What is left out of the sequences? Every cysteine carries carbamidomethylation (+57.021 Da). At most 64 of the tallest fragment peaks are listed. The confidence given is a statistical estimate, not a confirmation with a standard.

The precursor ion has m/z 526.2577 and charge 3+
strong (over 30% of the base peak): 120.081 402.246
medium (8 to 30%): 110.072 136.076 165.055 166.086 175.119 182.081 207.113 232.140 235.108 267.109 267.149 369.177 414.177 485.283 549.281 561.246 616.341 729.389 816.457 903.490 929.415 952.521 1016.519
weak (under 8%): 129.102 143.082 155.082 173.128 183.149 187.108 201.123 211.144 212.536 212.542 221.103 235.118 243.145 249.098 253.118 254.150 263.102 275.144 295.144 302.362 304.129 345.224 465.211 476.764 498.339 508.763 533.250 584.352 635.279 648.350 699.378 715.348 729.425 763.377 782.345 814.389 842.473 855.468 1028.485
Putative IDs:
1. FFEHPGVDVM(ox)GLGR (0.99)
Mods: oxidation on M10
Theoretical neutral mass: 1575.7504 Da
Cleavages seen: 10 of 13
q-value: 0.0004
Identified fragments: 110.072 immonium H; 120.081 immonium F; 155.082 PG internal; 175.119 y1; 232.140 y2; 235.118 HP internal; 243.145 y5-CH4SO 2+; 249.098 EH-H2O internal; 254.150 PGV internal; 267.109 EH internal; 267.149 a2; 275.144 y5 2+; 295.144 b2; 345.224 y3; 369.177 PGVD internal; 402.246 y4; 414.177 FEH internal; 465.211 b8 2+; 476.764 y10-CH4SO 2+; 485.283 y5-CH4SO; 508.763 y10 2+; 533.250 a4; 549.281 y5; 561.246 b4; 584.352 y6-CH4SO; 648.350 y6; 699.378 y7-CH4SO; 715.348 y13 2+; 763.377 y7; 814.389 b7; 855.468 y9-CH4SO; 929.415 b8; 952.521 y10-CH4SO; 1016.519 y10; 1028.485 b9

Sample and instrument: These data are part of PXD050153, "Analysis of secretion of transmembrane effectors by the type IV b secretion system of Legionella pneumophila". Species of origin: Legionella pneumophila. The digestion used trypsin. Spectra were recorded on Q Exactive using HCD fragmentation.